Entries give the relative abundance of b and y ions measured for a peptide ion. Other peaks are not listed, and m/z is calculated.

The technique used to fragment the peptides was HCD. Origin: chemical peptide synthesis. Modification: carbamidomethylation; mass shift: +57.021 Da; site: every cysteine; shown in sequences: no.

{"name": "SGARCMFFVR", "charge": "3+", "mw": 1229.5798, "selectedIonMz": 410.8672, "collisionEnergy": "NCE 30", "peak_list": {"145.06": [1200, "b2"],"175.12": [4499, "y1"],"266.62": [200, "b5(2+)"],"274.19": [3000, "y2"],"372.20": [700, "b4"],"421.26": [9501, "y3"],"508.25": [1200, "y7(2+)"],"532.23": [1999, "b5"],"543.77": [5097, "y8(2+)"],"568.32": [6401, "y4"],"572.28": [9999, "y9(2+)"],"663.27": [2900, "b6"],"699.36": [600, "y5"],"810.34": [700, "b7"],"859.40": [900, "y6"]}}

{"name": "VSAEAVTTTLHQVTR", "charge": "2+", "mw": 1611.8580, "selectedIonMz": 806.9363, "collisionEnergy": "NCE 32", "peak_list": {"175.12": [600, "y1"],"187.11": [600, "b2"],"258.14": [600, "b3"],"276.17": [700, "y2"],"375.24": [600, "y3"],"387.19": [1000, "b4"],"427.75": [100, "y7(2+)"],"458.22": [2900, "b5"],"503.29": [1200, "y4"],"528.79": [1000, "y9(2+)"],"557.29": [600, "b6"],"578.33": [700, "y10(2+)"],"613.85": [1200, "y11(2+)"],"640.35": [2700, "y5"],"658.34": [200, "b7"],"669.36": [400, "b13(2+)"],"678.37": [1100, "y12(2+)"],"713.89": [1100, "y13(2+)"],"753.44": [1500, "y6"],"757.40": [1200, "y14(2+)"],"854.48": [2300, "y7"],"955.53": [3701, "y8"],"1056.58": [9999, "y9"],"1110.58": [200, "b11"],"1155.65": [3999, "y10"],"1226.69": [3100, "y11"],"1238.64": [200, "b12"],"1337.71": [300, "b13"],"1355.73": [700, "y12"],"1426.76": [300, "y13"],"1513.80": [200, "y14"]}}

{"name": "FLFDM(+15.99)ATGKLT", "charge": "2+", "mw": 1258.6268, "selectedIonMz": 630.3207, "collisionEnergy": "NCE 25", "peak_list": {"120.07": [700, "y1"],"261.16": [6801, "b2"],"361.24": [500, "y3"],"369.20": [300, "y7(2+)"],"408.23": [900, "b3"],"418.27": [1700, "y4"],"426.71": [400, "y8(2+)"],"500.24": [4499, "y9(2+)"],"514.25": [1999, "b9(2+)"],"519.31": [1899, "y5"],"523.26": [800, "b4"],"556.79": [3100, "y10(2+)"],"570.79": [2700, "b10(2+)"],"590.35": [1600, "y6"],"670.29": [600, "b5"],"737.39": [1700, "y7"],"741.33": [900, "b6"],"842.38": [1000, "b7"],"852.41": [3899, "y8"],"899.40": [900, "b8"],"999.48": [9999, "y9"],"1027.49": [3100, "b9"],"1112.57": [600, "y10"],"1140.58": [600, "b10"]}}